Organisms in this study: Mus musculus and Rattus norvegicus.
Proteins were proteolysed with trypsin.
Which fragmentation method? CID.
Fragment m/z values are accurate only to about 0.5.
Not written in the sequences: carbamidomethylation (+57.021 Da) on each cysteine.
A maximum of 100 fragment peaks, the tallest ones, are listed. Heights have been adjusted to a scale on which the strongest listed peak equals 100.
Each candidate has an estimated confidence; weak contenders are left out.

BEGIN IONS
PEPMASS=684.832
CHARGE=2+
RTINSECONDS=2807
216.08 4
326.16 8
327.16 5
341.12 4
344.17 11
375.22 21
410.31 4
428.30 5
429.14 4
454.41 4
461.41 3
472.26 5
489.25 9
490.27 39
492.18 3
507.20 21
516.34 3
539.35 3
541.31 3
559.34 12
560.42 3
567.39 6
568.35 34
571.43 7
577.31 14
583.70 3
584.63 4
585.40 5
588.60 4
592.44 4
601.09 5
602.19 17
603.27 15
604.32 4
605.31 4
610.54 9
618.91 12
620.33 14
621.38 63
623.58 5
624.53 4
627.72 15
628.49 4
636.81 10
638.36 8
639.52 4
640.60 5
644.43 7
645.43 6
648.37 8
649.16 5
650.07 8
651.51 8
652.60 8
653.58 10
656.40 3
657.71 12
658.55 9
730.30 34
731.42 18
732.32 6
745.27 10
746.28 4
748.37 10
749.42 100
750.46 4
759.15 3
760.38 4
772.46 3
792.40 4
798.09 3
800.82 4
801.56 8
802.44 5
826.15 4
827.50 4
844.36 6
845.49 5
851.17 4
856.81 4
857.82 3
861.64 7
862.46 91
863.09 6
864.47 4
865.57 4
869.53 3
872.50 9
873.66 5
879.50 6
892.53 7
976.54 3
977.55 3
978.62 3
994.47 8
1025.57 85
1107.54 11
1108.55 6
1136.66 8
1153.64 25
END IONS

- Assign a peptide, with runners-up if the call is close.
  NTQYLQMDSLR
Certainty: 99%
Competing matches: none in contention

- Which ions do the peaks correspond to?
  b2 (216.08) | b3-H2O (326.16) | b3 (344.17) | y3 (375.22) | y4-H2O (472.26) | b4-H2O (489.25) | y4 (490.27) | b4 (507.20) | y9-H2O²⁺ (568.35) | y9²⁺ (577.31) | y10-H2O²⁺ (618.91) | b5 (620.33) | y5 (621.38) | y10²⁺ (627.72) | b6-H2O (730.30) | b6-H2O M+1 (731.42) | b6 (748.37) | y6 (749.42) | y6 M+1 (750.46) | y7 (862.46) | b7 (879.50) | b8 (994.47) | y8 (1025.57) | y9 (1153.64)

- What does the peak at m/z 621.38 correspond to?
  That peak, m/z 621.38, is y5: the last 5 residues (MDSLR), charge 1+.

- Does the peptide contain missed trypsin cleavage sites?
  No missed cleavages.

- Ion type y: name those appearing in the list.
  y3, y4, y5, y6, y7, y8, y9 and y10.

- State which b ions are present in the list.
  b2, b3, b4, b5, b6, b7 and b8.